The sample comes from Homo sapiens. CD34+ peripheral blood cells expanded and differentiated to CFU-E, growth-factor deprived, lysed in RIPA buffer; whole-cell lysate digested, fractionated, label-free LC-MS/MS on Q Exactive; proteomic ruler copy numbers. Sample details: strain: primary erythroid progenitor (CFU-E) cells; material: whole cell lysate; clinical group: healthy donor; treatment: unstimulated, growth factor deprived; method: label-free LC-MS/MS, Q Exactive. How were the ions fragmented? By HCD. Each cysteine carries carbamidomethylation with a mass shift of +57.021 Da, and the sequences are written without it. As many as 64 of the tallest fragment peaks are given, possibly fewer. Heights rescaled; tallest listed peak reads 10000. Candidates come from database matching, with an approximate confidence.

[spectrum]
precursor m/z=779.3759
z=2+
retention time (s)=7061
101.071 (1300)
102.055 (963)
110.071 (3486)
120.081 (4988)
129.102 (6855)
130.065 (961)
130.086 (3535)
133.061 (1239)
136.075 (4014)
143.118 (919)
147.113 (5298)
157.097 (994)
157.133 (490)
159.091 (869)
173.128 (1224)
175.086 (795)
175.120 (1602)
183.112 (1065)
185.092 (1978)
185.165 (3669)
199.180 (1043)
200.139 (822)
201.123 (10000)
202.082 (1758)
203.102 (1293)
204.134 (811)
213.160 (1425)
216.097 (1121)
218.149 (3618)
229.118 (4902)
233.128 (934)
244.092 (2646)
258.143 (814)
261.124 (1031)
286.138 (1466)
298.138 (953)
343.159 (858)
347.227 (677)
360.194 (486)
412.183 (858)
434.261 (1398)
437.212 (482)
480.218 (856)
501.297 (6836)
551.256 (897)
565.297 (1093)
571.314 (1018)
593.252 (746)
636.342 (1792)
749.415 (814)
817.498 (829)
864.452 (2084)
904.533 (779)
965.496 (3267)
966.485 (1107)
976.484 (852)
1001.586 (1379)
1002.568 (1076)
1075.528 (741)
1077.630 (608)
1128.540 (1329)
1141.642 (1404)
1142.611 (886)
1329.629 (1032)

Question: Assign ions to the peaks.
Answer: y1-H2O at 129.102 | y1-NH3 at 130.086 | imm(Y) at 136.075 | y1 at 147.113 | a2 at 201.123 | b2 at 229.118 | b3-H2O at 298.138 | y3 at 347.227 | b4-H2O at 412.183 | y4 at 434.261 | y5 at 565.297 | b5 at 593.252 | y6 at 636.342 | y7 at 749.415 | y8 at 864.452 | y9 at 965.496 | y10 at 1128.540 | y12 at 1329.629

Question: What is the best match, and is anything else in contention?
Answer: DLSNYTDLAMSTVK (prob. 0.99)

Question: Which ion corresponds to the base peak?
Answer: The peak at m/z 201.123 is assigned to a2, which represents the first 2 residues (DL), charge 1+, minus CO.

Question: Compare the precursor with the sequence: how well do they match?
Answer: Taking 779.3769 as the calculated m/z, the error equals -1.3 ppm.

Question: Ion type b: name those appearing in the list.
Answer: b2 and b5.

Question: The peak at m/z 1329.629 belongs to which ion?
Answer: The peak at m/z 1329.629 comes from y12, that is, the last 12 residues (SNYTDLAMSTVK), charge 1+.